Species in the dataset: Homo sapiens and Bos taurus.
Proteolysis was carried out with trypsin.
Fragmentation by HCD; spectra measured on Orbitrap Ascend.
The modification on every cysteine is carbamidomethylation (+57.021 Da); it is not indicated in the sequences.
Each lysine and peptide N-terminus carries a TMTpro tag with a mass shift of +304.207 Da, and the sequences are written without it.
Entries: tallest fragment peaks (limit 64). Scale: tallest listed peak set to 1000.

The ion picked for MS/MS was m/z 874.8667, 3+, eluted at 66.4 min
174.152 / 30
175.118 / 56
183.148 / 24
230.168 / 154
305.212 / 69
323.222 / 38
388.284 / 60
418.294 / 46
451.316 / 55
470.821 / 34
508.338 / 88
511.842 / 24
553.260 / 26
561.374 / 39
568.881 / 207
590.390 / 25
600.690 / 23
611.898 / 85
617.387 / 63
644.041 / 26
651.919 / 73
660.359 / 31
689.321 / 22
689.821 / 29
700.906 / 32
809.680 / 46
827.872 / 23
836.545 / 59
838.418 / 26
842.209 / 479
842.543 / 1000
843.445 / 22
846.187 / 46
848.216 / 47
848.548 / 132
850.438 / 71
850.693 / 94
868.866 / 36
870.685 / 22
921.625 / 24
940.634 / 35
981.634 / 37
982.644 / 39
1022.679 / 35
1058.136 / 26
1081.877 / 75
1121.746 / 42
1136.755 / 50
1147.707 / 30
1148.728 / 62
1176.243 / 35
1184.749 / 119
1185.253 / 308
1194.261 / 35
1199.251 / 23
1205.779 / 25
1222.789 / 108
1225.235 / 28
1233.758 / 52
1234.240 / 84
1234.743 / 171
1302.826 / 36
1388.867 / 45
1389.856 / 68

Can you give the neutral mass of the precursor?
Mass (neutral) 2621.578 Da, computed as (m/z − 1.00728) × 3.

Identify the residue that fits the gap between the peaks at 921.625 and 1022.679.
Gap: 101.054 | Match: threonine (T) | Residue mass: 101.048

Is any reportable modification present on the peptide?
Yes, record phosphorylation on S8.

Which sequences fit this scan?
1) LKATVTPS[Phospho]PVKGK (confident, 99%)

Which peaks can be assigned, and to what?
{"305.212": "intact tag", "418.294": "b1+", "451.316": "y1+", "470.821": "y3++", "508.338": "y2+", "511.842": "b4++", "561.374": "b5++", "568.881": "y5++", "611.898": "b6++", "700.906": "y7++", "842.209": "precursor-H3PO4+++", "842.543": "precursor-H3PO4+++ M+1", "868.866": "precursor-H2O+++", "921.625": "b3+", "940.634": "y3+", "1022.679": "b4+", "1058.136": "b11++", "1121.746": "b5+", "1136.755": "y5+", "1222.789": "b6+", "1302.826": "b7-NH3+", "1388.867": "b8-H3PO4+"}